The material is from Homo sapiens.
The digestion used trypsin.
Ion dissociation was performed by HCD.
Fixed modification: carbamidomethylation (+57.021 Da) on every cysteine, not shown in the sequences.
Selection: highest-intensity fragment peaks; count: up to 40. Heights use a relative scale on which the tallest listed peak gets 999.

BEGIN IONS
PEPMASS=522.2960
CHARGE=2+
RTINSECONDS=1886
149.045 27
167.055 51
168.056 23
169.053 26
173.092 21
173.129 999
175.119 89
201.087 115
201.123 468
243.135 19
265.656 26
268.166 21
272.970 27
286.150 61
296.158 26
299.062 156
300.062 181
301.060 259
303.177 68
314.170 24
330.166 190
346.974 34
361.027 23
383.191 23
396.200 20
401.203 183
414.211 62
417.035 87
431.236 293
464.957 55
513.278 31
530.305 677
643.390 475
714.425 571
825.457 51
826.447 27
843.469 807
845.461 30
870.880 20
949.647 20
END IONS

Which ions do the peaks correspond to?
175.119 = y1 +R, 303.177 = y2 +Q, 431.236 = y3 +Q, 530.305 = y4 +V, 265.656 = y4++, 643.390 = y5 +I, 714.425 = y6 +A, 843.469 = y7 +E, 201.123 = b2 +SL, 330.166 = b3 +E, 401.203 = b4 +A, 286.150 = y2-NH3, 414.211 = y3-NH3, 513.278 = y4-NH3, 825.457 = y7-H2O, 826.447 = y7-NH3, 383.191 = b4-H2O, 173.129 = a2, 173.092 = internal EA-CO, 201.087 = internal EA, 243.135 = internal LE, 296.158 = internal LEA-H2O, 314.170 = internal LEA

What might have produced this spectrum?
SLEAIVQQR - secure

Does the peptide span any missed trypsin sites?
No, none.

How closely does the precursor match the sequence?
With a calculated m/z of 522.2958, the error comes to +0.3 ppm.